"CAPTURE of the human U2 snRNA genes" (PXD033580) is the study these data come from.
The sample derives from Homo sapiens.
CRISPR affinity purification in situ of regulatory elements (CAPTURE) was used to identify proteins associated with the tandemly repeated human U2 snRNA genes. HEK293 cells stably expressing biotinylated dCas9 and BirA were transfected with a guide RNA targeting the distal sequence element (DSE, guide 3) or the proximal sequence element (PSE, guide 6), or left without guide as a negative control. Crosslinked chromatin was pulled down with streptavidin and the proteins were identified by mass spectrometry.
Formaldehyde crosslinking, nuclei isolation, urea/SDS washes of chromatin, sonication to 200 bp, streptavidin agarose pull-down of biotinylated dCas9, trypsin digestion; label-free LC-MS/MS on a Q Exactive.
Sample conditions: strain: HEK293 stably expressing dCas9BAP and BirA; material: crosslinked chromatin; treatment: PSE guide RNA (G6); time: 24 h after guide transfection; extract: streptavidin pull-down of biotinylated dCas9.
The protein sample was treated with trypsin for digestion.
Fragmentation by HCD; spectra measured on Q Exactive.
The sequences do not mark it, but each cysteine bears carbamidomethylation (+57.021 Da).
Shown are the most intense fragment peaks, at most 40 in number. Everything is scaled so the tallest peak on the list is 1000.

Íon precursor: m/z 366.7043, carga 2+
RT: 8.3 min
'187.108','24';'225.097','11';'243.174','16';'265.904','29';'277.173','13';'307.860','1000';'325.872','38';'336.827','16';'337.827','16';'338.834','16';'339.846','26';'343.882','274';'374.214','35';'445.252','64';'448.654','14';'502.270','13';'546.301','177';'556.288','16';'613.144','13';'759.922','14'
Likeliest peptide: VSATAGAR
Confidence in the match: 0.85
Mods: none
Elemental formula: C29H53N11O11
Monoisotopic mass: 731.3926 Da
Error: +2.0 ppm
Bond coverage: 2 of 7
From protein: Melanoma-associated antigen B10 (MAGEB10, Q96LZ2)
Observed mass: 731.394 Da
Order taken from the database: V1-S2, A3-T4, A5-R8
Assigned peaks:
b2 187.108
y4 374.214
y6 546.301